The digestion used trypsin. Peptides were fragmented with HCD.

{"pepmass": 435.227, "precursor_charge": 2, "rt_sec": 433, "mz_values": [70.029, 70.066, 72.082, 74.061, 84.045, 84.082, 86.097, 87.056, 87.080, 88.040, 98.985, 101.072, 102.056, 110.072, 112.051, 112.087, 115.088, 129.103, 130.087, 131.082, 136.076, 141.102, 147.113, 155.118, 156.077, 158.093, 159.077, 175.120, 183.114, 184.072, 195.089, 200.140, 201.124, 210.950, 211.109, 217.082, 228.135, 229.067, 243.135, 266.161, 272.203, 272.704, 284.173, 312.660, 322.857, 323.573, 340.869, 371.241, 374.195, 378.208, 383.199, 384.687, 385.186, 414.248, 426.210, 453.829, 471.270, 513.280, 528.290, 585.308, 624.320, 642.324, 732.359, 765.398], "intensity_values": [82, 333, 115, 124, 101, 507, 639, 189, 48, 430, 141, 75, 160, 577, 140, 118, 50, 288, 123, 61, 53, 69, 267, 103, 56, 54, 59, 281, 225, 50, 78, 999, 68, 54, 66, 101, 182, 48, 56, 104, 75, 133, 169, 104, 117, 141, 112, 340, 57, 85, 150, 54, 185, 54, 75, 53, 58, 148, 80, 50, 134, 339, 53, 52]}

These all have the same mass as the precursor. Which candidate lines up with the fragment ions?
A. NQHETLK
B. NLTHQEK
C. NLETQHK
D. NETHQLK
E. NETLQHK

Pick C, NLETQHK. In terms of matched b and y ions, the counts are 2 for A, 4 for B, 6 for C, 2 for D and 3 for E.

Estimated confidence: 0.98
Peak annotations: 74.06 (Imm-T), 84.05 (Imm-E-H2O), 84.08 (Imm-K-NH3), 86.10 (Imm-L/I), 87.06 (a1), 101.07 (Imm-Q), 102.06 (Imm-E), 110.07 (Imm-H), 129.10 (y1-H2O), 130.09 (y1-NH3), 147.11 (y1), 200.14 (a2), 211.11 (b2-NH3), 228.14 (b2), 266.16 (y2-H2O), 284.17 (y2), 312.66 (y5-H2O^2), 378.21 (y6^2), 513.28 (y4), 642.32 (y5)